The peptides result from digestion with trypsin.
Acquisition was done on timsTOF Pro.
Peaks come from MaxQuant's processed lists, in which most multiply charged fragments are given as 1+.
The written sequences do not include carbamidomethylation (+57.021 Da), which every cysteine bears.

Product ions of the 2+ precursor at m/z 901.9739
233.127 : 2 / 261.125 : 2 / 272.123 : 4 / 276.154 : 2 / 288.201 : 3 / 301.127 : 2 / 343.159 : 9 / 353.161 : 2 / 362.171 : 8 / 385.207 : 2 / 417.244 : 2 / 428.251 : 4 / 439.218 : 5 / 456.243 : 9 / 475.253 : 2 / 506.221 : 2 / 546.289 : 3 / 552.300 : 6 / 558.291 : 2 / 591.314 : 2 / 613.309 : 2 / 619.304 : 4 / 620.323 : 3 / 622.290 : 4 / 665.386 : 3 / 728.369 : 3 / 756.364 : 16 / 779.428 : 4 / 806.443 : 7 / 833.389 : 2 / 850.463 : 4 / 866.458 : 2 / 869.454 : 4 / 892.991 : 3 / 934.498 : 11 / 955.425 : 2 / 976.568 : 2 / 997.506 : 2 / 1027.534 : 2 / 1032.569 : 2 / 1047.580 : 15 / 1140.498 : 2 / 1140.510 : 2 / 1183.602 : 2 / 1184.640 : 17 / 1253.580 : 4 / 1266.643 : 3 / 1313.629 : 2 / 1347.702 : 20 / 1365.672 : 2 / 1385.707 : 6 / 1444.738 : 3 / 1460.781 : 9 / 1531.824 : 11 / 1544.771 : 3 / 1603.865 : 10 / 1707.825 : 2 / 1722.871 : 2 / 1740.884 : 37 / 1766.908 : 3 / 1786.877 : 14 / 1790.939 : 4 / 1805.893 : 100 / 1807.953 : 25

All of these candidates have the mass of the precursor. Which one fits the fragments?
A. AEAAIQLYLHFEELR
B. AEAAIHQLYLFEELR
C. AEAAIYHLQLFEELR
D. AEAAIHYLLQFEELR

C: AEAAIYHLQLFEELR. Matched fragment ions of the b and y series: 10 for A, 12 for B, 18 for C and 14 for D.

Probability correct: 99%
Fragment matches: 1347.702 y10 | 1184.640 y9 | 756.364 b7 | 1047.580 y8 | 934.498 y7 | 1531.824 y12 | 343.159 b4 | 456.243 b5 | 1460.781 y11 | 806.443 y6 | 428.251 a5 | 869.454 b8 | 619.304 b6 | 272.123 b3 | 546.289 y4 | 620.323 b11-H2O 2+ | 728.369 a7 | 288.201 y2 | 997.506 b9 | 591.314 a6 | 417.244 y3 | 866.458 y14 2+ | 385.207 int EAAI